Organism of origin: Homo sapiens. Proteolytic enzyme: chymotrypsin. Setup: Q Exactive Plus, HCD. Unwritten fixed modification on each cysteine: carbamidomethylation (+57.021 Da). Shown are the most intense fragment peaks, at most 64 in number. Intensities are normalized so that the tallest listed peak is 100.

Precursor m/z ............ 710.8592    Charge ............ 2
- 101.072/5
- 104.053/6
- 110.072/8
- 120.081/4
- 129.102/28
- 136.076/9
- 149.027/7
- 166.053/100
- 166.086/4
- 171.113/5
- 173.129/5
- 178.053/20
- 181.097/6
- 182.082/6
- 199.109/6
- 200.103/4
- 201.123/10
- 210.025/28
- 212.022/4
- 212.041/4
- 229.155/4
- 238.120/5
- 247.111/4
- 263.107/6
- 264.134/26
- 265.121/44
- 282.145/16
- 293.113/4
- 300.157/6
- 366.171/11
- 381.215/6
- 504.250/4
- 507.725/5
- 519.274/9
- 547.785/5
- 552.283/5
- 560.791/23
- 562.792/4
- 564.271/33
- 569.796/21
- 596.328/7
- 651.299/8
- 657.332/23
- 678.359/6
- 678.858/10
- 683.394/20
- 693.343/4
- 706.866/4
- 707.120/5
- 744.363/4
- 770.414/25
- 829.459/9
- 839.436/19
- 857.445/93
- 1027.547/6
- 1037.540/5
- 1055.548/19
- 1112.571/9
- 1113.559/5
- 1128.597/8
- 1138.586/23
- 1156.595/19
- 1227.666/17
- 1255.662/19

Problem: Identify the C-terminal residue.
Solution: M (methionine).

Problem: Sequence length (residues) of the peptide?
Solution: Residue count: 13.

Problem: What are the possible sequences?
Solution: LGTRNDLSPTTVM[Oxidation]
Probability correct: 99%
Also possible: n/a

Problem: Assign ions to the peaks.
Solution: 104.053 -> M immonium | 166.053 -> y(1) | 171.113 -> b(2) | 181.097 -> PT-H2O internal | 199.109 -> PT internal | 201.123 -> y(2)-CH4SO | 247.111 -> y(2)-H2O | 265.121 -> y(2) | 282.145 -> PTT-H2O internal | 300.157 -> PTT internal | 366.171 -> y(3) | 519.274 -> b(10)-H2O++ | 564.271 -> y(5) | 569.796 -> b(11)-H2O++ | 651.299 -> y(6) | 657.332 -> b(6) | 678.858 -> parent-CH4SO++ | 770.414 -> b(7) | 839.436 -> b(8)-H2O | 857.445 -> b(8) | 1027.547 -> a(10) | 1037.540 -> b(10)-H2O | 1055.548 -> b(10) | 1128.597 -> a(11) | 1138.586 -> b(11)-H2O | 1156.595 -> b(11) | 1227.666 -> a(12) | 1255.662 -> b(12)

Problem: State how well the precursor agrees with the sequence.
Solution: A theoretical m/z of 710.8587 puts the error at +0.8 ppm.

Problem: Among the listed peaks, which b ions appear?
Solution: b2, b6, b7, b8, b10, b11 and b12.

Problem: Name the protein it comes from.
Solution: Flavin reductase (NADPH) (BLVRB, P30043), residues 75 to 87.